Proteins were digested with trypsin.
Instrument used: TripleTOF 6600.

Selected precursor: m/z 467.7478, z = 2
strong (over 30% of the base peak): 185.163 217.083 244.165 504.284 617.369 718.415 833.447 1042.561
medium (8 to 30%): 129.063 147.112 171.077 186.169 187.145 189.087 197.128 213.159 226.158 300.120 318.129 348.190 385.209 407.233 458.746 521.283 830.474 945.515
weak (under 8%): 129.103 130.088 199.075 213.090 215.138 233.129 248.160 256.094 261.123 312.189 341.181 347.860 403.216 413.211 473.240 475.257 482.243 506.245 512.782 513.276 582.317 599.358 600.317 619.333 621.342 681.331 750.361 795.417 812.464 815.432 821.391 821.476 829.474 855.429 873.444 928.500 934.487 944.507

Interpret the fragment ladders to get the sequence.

Precursor (2+) at m/z 467.7478: neutral mass 933.481 Da.

y series, read from the C-terminus, beginning at water plus a proton (19.018):
y1 147.112: +128.094 = K
y2 244.165: +97.053 = P
y3 407.233: +163.068 = Y
y4 504.284: +97.051 = P
y5 617.369: +113.085 = L/I
y6 718.415: +101.046 = T
y7 833.447: +115.032 = D
What remains between the final y ion and the whole peptide (MH+)? 101.04 = T

b series, read from the N-terminus, beginning at a proton (1.007):
b2 217.083: +216.076 = a gap that could be D + T, or E + S
b3 318.129: +101.046 = T

The assignment is TDTLPYPK, and calculation gives its mass as 933.481 Da. These steps cannot tell L from I.

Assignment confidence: very strong
Fragment ions: y1-H2O at 129.10, y1-NH3 at 130.09, y1 at 147.11, internal-TL-CO at 187.15, a2 at 189.09, internal-TL-H2O at 197.13, b2-H2O at 199.08, internal-TL at 215.14, b2 at 217.08, y2-H2O at 226.16, internal-PY-CO at 233.13, y2 at 244.17, internal-PY at 261.12, b3-H2O at 300.12, b3 at 318.13, y3 at 407.23, b4-H2O at 413.21, precursor-H2O++ at 458.75, internal-TLPY at 475.26, y4 at 504.28, y5 at 617.37, y6 at 718.42, y7-H2O at 815.43, y7 at 833.45, precursor at 934.49